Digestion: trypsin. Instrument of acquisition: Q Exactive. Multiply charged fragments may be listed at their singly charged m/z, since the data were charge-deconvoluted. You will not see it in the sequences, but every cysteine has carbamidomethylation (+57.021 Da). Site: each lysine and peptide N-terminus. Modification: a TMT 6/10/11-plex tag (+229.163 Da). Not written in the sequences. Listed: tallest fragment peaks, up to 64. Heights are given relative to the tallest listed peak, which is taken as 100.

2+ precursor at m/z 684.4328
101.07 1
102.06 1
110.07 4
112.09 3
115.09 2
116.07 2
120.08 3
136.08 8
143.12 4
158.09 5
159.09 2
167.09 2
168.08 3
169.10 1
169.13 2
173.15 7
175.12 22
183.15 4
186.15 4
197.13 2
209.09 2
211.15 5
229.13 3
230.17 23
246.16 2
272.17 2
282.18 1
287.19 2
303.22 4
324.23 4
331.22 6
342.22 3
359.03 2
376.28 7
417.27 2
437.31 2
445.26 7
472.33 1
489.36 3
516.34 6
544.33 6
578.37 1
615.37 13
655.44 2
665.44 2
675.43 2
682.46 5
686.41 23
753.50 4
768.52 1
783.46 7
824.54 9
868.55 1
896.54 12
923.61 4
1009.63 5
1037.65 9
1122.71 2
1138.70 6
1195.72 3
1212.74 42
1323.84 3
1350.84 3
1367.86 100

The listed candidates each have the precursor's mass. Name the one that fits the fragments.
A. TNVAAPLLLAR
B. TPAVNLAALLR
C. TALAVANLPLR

A fits best. b and y ions matched in the spectrum: 17 for A, 5 for B and 4 for C.

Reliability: 0.99
Interpreted peaks: y1 +R (175.12) | y2 +A (246.16) | y4 +LL (472.33) | y6 +PL (682.46) | y7 +A (753.50) | y8 +A (824.54) | y9 +V (923.61) | y10 +N (1037.65) | b1 +T (331.22) | b2 +N (445.26) | b3 +V (544.33) | b4 +A (615.37) | b5 +A (686.41) | b6 +P (783.46) | b7 +L (896.54) | b8 +L (1009.63) | b9 +L (1122.71) | y1-NH3 (158.09) | y2-NH3 (229.13) | y3-NH3 (342.22) | y6-NH3 (665.44) | a1 (303.22) | a2 (417.27) | a3 (516.34) | a7 (868.55) | prec-H2O++ (675.43) | prec (1367.86) | int. APL (282.18) | int. PLL (324.23) | int. PLLL (437.31) | Imm-R-NH3 (112.09) | tag ion (230.17)